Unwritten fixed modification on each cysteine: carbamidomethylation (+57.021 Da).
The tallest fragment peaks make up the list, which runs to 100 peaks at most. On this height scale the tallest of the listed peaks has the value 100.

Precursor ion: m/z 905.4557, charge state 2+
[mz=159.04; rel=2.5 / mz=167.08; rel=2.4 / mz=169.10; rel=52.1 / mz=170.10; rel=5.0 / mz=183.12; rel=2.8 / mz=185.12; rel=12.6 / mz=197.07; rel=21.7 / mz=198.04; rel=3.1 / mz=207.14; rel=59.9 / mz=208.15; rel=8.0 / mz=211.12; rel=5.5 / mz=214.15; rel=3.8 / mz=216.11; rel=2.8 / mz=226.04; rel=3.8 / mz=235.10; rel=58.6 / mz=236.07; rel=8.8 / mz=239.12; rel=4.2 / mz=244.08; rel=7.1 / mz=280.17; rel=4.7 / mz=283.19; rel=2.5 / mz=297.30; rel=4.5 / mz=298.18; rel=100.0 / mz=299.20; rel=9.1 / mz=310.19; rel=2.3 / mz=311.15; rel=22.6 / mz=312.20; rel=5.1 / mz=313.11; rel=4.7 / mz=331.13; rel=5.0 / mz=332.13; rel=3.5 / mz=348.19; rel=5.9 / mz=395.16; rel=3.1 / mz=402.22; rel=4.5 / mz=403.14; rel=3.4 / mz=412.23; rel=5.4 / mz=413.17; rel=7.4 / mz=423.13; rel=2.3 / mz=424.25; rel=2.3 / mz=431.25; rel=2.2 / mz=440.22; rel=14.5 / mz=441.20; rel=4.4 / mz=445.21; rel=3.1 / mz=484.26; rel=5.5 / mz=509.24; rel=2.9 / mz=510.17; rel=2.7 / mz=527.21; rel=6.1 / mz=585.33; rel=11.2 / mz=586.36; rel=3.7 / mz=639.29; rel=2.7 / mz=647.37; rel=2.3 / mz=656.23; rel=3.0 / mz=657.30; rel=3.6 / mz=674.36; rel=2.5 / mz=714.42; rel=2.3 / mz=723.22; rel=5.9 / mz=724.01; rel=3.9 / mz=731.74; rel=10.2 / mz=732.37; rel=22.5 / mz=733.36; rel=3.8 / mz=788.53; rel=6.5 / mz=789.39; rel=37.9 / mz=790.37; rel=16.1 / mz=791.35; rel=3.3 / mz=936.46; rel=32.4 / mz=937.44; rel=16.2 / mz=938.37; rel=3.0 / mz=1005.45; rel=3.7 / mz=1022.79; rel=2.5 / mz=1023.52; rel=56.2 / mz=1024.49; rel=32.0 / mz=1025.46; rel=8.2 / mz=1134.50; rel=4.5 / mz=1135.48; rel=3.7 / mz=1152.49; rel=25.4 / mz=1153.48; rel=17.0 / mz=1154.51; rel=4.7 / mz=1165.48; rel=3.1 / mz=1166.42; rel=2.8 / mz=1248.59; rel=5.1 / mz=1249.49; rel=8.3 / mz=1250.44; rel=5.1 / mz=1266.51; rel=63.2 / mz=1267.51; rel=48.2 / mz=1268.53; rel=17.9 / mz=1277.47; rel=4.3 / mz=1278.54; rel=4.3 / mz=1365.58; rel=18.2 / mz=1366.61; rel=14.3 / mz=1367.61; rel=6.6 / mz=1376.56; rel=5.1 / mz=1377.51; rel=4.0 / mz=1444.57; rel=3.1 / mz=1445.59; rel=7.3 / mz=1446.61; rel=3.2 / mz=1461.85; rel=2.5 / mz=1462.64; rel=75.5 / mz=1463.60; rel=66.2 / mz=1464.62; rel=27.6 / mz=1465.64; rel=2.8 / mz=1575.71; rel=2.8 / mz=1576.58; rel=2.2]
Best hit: AYLPVNESFGFTADLR[Label:13C(6)15N(4)] 0.99
PTMs: a heavy SILAC label on R16
Chemical formula: C77[13C]6H122N16[15N]4O25
Calculated monoisotopic mass: 1808.8973 Da
Mass error: -0.2 ppm
Share of listed intensity explained: 70%
Cleavages seen: 14 of 15
Measured neutral mass: 1808.897 Da
Peak annotations:
y(1) 185.12
y(2) 298.18
y(3) 413.17
y(4) 484.26
y(5) 585.33
y(6) 732.37
y(7) 789.39
y(8) 936.46
y(9) 1023.52
y(10) 1152.49
y(11) 1266.51
y(12) 1365.58
y(13) 1462.64
y(13)²⁺ 731.74
y(14) 1575.71
y(14)²⁺ 788.53
b(2) 235.10
b(3) 348.19
b(4) 445.21
y(1)-H2O 167.08
y(2)-H2O 280.17
y(3)-H2O 395.16
y(6)-H2O 714.42
y(9)-H2O 1005.45
y(10)-H2O 1134.50
y(11)-H2O 1248.59
y(11)-NH3 1249.49
y(13)-NH3 1445.59
a(2) 207.14
y(5) 13C 586.36
y(6) 13C 733.36
y(7) 13C 790.37
y(8) 13C 937.44
y(9) 13C 1024.49
y(10) 13C 1153.48
y(11)-NH3 13C 1250.44
y(11) 13C 1267.51
y(12) 13C 1366.61
y(13)-NH3 13C 1446.61
y(13) 13C 1463.60
y(14) 13C 1576.58

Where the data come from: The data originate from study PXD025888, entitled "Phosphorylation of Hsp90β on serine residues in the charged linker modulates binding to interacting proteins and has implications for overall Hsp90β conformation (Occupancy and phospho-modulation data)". The sample was obtained from Homo sapiens. Data acquired on Orbitrap Fusion. MS2 resolution: low (0.5 m/z tolerance).